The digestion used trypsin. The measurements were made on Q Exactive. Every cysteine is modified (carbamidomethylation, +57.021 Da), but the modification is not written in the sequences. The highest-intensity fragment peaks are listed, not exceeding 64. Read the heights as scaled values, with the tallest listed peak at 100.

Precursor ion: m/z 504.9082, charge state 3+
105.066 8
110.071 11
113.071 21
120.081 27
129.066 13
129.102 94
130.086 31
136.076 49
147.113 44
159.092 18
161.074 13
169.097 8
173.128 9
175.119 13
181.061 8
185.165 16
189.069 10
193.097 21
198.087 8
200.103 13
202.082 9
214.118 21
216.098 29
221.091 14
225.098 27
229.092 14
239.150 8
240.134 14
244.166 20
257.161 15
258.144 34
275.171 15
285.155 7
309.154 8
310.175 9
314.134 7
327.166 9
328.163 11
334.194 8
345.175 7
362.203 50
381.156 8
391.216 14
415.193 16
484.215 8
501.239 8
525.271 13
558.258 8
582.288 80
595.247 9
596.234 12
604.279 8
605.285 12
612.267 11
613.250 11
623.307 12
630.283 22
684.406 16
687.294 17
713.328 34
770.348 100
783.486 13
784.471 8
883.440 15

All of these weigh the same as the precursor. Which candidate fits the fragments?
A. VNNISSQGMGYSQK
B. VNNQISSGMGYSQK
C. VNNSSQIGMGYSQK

Result: C, VNNSSQIGMGYSQK.

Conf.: high, 99%
What each peak is:
147.113,y1
275.171,y2
362.203,y3
525.271,y4
582.288,y5
713.328,y6
770.348,y7
883.440,y8
214.118,b2
328.163,b3
415.193,b4
630.283,b6
129.102,y1-H2O
130.086,y1-NH3
257.161,y2-H2O
258.144,y2-NH3
345.175,y3-NH3
484.215,b5-H2O
612.267,b6-H2O
161.074,GM-CO internal
189.069,GM internal
193.097,GY-CO internal
198.087,SQ-H2O internal
202.082,NS internal
216.098,SQ internal
221.091,GY internal
229.092,NN internal
136.076,Y immonium